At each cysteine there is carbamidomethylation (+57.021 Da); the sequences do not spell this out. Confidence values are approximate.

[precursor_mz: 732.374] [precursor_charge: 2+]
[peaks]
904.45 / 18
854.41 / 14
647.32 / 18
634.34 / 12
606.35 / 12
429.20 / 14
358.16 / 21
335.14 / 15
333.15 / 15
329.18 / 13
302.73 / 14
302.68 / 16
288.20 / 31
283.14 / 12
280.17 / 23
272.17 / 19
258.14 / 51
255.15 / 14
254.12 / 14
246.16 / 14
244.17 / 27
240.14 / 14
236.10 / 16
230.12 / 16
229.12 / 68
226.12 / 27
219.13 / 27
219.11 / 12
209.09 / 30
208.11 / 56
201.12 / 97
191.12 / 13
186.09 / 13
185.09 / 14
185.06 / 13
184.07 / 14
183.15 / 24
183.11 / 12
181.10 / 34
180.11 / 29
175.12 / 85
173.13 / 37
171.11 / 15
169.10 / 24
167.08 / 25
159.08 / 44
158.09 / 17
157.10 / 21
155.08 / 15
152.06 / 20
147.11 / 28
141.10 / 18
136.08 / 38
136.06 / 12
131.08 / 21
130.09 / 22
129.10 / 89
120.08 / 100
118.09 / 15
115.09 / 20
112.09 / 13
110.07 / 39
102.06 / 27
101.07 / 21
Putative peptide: VEEALKDFNAAGTV (strong)
Modified residues: none
Intensity explained: 28%
Bond coverage: 5 of 13
Neutral mass: 1462.733 Da
Interpreted peaks:
102.06  imm. E
118.09  y1
120.08  imm. F
201.12  a2
219.13  y2
229.12  b2
258.14  y3-H2O
329.18  y4-H2O
333.15  int. FNA
358.16  b3
429.20  b4
904.45  y9-H2O

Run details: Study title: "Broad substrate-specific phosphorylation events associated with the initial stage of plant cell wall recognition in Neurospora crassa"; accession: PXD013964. Organism: Neurospora crassa. Conditions of this sample: strain: FGSC 2489; genotype: wild type; medium: Vogel's salts, pre-grown on 2% sucrose; treatment: glucomannodextrins; dose: 2 mM; time: 2 minute; extract: IMAC phosphopeptide enrichment. Proteins were subjected to digestion with trypsin. Instrument used: Q Exactive.